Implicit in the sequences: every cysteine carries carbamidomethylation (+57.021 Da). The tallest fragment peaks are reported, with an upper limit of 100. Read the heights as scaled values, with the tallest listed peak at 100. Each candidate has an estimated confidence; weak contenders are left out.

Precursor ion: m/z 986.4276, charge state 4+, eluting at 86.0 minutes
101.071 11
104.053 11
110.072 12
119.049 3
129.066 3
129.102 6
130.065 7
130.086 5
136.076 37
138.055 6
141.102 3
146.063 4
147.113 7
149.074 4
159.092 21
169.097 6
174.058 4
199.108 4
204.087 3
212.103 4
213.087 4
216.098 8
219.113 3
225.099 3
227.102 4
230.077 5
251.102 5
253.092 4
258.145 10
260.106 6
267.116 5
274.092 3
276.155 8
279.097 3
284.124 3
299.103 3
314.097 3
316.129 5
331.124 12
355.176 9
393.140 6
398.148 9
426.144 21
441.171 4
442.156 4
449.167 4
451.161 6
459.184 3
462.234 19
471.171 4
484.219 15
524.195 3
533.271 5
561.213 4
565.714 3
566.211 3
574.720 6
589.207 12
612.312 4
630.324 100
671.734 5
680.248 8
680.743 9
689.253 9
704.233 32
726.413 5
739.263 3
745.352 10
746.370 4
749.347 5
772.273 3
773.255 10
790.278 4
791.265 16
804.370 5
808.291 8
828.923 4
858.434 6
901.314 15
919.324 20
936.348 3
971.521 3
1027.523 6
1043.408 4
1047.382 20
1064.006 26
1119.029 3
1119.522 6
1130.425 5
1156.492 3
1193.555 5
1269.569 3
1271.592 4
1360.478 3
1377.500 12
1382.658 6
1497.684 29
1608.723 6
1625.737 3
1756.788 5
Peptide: (+43.01)-M(+15.99)DHYDSQQTNDYMQPEEDWDRDLLLDPAWEK
Match confidence: likely, 70%
Competing matches: (+43.01)-MDHYDSQQTNDYM(+15.99)QPEEDWDRDLLLDPAWEK (unlikely, 20%)
The fragments leave the site open.
Source protein: Alpha-actinin-1 (ACTN1, P12814) | Position in protein: 1-31 | Protein's organism: Homo sapiens
Assignments, assuming the first: 147.113 y1; 276.155 y2; 462.234 y3; 533.271 y4; 630.324 y5; 745.352 y6; 858.434 y7; 971.521 y8; 828.923 y13^2; 1064.006 y17^2; 1193.555 y19^2; 129.102 y1-H2O; 130.086 y1-NH3; 258.145 y2-H2O; 612.312 y5-H2O; 1119.029 y18-H2O^2; 1119.522 y18-NH3^2; 284.124 internal-DPA; 331.124 internal-DSQ; 355.176 internal-PAW; 393.140 internal-NDY; 459.184 internal-DSQQ; 471.171 internal-PEED; 484.219 internal-PAWE; 772.273 internal-PEEDWD; 101.071 immonium Q; 104.053 immonium M; 110.072 immonium H; 136.076 immonium Y; 159.092 immonium W

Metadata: The specimen is from Homo sapiens. Conditions of this sample: strain: SW480; material: cells; extract: cytoplasmic fraction; treatment: KP772; method: shotgun LC-MS/MS, Q Exactive. Peptides were produced with trypsin as the protease. Precursor fragmentation: HCD.